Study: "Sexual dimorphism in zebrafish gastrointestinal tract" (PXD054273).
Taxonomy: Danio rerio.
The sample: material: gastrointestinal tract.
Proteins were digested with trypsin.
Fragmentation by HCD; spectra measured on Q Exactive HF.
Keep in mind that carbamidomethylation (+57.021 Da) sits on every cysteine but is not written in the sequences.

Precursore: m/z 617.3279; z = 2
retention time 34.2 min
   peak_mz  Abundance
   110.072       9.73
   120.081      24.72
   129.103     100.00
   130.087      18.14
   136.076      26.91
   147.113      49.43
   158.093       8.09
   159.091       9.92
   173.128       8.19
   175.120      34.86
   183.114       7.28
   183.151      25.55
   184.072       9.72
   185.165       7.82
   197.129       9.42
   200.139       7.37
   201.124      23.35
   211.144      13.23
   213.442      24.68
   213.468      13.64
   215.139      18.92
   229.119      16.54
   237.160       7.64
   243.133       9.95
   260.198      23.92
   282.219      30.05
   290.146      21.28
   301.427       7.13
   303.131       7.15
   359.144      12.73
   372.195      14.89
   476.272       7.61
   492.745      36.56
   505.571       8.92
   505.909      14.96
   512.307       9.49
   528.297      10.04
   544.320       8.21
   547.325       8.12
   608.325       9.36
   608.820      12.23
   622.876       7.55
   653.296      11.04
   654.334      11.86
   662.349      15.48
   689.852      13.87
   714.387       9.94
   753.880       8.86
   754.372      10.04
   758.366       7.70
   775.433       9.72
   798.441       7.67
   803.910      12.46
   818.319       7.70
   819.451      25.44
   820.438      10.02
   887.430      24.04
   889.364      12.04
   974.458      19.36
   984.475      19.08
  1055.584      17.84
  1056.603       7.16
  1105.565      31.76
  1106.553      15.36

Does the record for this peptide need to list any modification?
Nope.

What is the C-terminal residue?
K, lysine.

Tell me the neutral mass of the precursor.
It comes to 1232.641 Da, via (m/z − 1.00728) × 2.

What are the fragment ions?
147.113	y1 +K
260.198	y2 +I
476.272	y4 +SE
662.349	y5 +W
775.433	y6 +L
1105.565	y9 +SNE
974.458	b8
129.103	y1-H2O
130.087	y1-NH3
608.325	precursor-H2O 2+
608.820	precursor-NH3 2+
159.091	W immonium

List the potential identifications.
{"KSNELWSEIK": "confident"}

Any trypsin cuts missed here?
The count is 1, after K1.